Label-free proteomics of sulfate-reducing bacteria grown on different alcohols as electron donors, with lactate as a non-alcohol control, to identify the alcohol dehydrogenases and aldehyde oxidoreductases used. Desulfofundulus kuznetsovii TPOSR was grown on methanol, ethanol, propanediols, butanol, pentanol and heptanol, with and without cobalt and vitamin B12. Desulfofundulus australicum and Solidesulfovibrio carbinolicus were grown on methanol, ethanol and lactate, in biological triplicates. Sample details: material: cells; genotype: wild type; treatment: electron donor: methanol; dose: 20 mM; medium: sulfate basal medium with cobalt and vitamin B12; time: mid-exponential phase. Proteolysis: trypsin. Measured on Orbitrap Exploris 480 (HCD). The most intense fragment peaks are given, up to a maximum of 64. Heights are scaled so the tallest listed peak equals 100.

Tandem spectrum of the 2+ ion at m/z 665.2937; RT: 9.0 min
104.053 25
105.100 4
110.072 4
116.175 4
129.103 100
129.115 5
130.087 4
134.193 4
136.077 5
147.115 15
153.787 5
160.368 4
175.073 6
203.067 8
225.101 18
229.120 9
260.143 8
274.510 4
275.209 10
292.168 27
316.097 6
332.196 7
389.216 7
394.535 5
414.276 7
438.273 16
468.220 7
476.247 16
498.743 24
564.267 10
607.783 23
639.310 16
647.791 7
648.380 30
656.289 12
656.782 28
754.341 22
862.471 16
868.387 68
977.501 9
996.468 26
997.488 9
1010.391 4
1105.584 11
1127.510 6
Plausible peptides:
1. DSMKNDYSGGGAK (high)
Mods: none
Monoisotopic mass: 1328.5667 Da
Matched intensity: 67%
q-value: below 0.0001
From protein: Phosphoribosylformylglycinamidine synthase subunit PurL (purL, A0A4P6HMW7)
Matched peaks: 104.05 (M immonium) | 129.10 (y1-H2O) | 130.09 (y1-NH3) | 136.08 (Y immonium) | 147.12 (y1) | 175.07 (a2) | 203.07 (b2) | 260.14 (int(MK)) | 316.10 (b3-H2O) | 332.20 (y4) | 389.22 (y5) | 476.25 (y6) | 498.74 (y10(2+)) | 564.27 (y11(2+)) | 607.78 (y12(2+)) | 639.31 (y7) | 656.29 (parent-H2O(2+)) | 656.78 (parent-NH3(2+)) | 754.34 (y8) | 868.39 (y9) | 996.47 (y10) | 1127.51 (y11)